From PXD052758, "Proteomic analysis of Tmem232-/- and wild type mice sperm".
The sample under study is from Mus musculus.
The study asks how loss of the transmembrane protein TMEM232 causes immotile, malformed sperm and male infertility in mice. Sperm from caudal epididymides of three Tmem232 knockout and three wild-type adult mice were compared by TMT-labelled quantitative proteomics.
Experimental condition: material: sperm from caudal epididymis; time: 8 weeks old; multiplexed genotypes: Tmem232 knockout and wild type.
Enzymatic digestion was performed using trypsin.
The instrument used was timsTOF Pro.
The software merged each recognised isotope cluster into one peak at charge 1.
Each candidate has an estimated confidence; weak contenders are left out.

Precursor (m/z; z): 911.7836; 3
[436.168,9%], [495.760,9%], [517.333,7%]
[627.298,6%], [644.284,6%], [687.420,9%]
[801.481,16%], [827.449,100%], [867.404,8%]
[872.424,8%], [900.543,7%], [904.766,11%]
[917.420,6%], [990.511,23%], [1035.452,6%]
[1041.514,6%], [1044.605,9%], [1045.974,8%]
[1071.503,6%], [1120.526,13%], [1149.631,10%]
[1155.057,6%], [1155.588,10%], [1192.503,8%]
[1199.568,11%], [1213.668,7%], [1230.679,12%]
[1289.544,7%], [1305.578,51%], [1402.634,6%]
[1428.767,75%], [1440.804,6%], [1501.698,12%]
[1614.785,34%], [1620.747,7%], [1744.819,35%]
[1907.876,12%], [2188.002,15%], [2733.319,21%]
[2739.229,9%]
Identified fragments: 436.168 b3+, 495.760 y7++, 644.284 b11-H2O++, 827.449 y6+, 872.424 b15++, 990.511 y7+, 1192.503 b10+, 1305.578 b11+, 1402.634 b12+, 1428.767 y11+, 1501.698 b13+, 1614.785 b14+
Peptide matches:
1. C[+57.0215]QFGPTDKEEIPVLEYPLQQWR 90%
Formula: C124H185N31O37S
Calculated monoisotopic mass: 2732.3268 Da
Intensity explained: 54%
Organism: Mus musculus
Precursor neutral mass: 2732.329 Da
Residues the ladder does not order: C1-F3, G4-E10, P17-R22